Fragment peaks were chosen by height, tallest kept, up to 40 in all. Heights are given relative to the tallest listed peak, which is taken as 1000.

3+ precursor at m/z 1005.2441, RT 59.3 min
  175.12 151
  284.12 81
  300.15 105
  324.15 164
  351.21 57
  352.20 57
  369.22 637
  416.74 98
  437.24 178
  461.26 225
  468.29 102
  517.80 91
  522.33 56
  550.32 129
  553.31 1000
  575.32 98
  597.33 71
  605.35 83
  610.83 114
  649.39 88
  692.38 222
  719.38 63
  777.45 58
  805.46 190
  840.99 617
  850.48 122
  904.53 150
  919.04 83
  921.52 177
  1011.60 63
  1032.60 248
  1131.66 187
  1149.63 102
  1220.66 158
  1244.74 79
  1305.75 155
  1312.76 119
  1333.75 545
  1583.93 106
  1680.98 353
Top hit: RLPADPSLALDALPPELLVQVLSHVPPR [99%]
Molecular formula: C138H229N37O38; Calculated mass: 3012.7124 Da; Share of listed intensity explained: 95%; Taxon: Homo sapiens; Order not fixed by the main ion series: R1-D5, P6-L8, P15-L17
What each peak is: 175.12 [y1], 284.12 [int(PAD)], 300.15 [int(ALD)], 324.15 [int(PPE)], 351.21 [y3-H2O], 352.20 [y3-NH3], 369.22 [y3], 416.74 [b8-H2O++], 437.24 [int(LPPE)], 461.26 [b9++], 468.29 [y4], 517.80 [b10++], 550.32 [int(PPELL)], 553.31 [b5], 575.32 [b11++], 597.33 [int(PSLALD)], 605.35 [y5], 610.83 [b12++], 649.39 [int(PPELLV)], 692.38 [y6], 719.38 [b7-H2O], 805.46 [y7], 840.99 [y15++], 850.48 [b8], 904.53 [y8], 921.52 [b9], 1032.60 [y9], 1131.66 [y10], 1149.63 [b11], 1220.66 [b12], 1244.74 [y11], 1305.75 [a13], 1333.75 [b13], 1583.93 [y14], 1680.98 [y15]

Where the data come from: Sample source (organism): Homo sapiens. The peptides come from proteins digested with trypsin. Acquired with HCD fragmentation.